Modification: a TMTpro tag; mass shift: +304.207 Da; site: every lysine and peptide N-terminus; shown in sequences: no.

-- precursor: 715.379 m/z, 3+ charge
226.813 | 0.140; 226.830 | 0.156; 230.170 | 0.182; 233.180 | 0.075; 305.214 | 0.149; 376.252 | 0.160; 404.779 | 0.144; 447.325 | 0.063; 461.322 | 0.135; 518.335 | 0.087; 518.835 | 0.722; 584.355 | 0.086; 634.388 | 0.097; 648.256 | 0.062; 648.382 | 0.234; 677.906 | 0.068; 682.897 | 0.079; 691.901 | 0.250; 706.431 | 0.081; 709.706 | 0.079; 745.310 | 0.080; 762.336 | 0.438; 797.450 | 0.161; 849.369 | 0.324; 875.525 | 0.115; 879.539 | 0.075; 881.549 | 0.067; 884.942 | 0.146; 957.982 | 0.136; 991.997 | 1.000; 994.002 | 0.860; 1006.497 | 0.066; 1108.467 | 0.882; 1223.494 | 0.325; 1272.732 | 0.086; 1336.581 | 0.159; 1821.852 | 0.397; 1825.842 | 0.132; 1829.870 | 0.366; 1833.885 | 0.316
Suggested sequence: AKIDMQSPNMNMR
Posterior probability: 99%
PTMs: only the fixed ones | Theoretical neutral mass: 2143.1197 Da | Intensity explained: 50% | Source protein: Glutamine--tRNA ligase (glnS, Q6MN89) | Residues: 184-196 | Taxon: Bdellovibrio bacteriovorus
Ions assigned:
226.813 | 0.140 (unknown); 226.830 | 0.156 (unknown); 230.170 | 0.182 (unknown); 233.180 | 0.075 (unknown); 305.214 | 0.149 (intact tag); 376.252 | 0.160 (b1+); 404.779 | 0.144 (b2++); 447.325 | 0.063 (unknown); 461.322 | 0.135 (b3++); 518.335 | 0.087 (unknown); 518.835 | 0.722 (b4++); 584.355 | 0.086 (b5++); 634.388 | 0.097 (unknown); 648.256 | 0.062 (y5-NH3+); 648.382 | 0.234 (b6++); 677.906 | 0.068 (unknown); 682.897 | 0.079 (b7-H2O++); 691.901 | 0.250 (b7++); 706.431 | 0.081 (unknown); 709.706 | 0.079 (parent-NH3+++); 745.310 | 0.080 (y6-NH3+); 762.336 | 0.438 (y6+); 797.450 | 0.161 (b9++); 849.369 | 0.324 (y7+); 875.525 | 0.115 (unknown); 879.539 | 0.075 (unknown); 881.549 | 0.067 (unknown); 884.942 | 0.146 (y12++); 957.982 | 0.136 (unknown); 991.997 | 1.000 (unknown); 994.002 | 0.860 (unknown); 1006.497 | 0.066 (unknown); 1108.467 | 0.882 (y9+); 1223.494 | 0.325 (y10+); 1272.732 | 0.086 (unknown); 1336.581 | 0.159 (y11+); 1821.852 | 0.397 (unknown); 1825.842 | 0.132 (unknown); 1829.870 | 0.366 (unknown); 1833.885 | 0.316 (unknown)

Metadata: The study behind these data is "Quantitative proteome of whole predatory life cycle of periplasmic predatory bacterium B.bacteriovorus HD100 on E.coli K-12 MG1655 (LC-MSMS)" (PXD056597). The sample was taken from Bdellovibrio bacteriovorus HD100. Sample details: strain: HD100 and K-12 MG1655; material: cell pellet; genotype: wild type; medium: Ca/HEPES buffer. The proteins underwent trypsin digestion. Spectra were acquired on Orbitrap Fusion Lumos.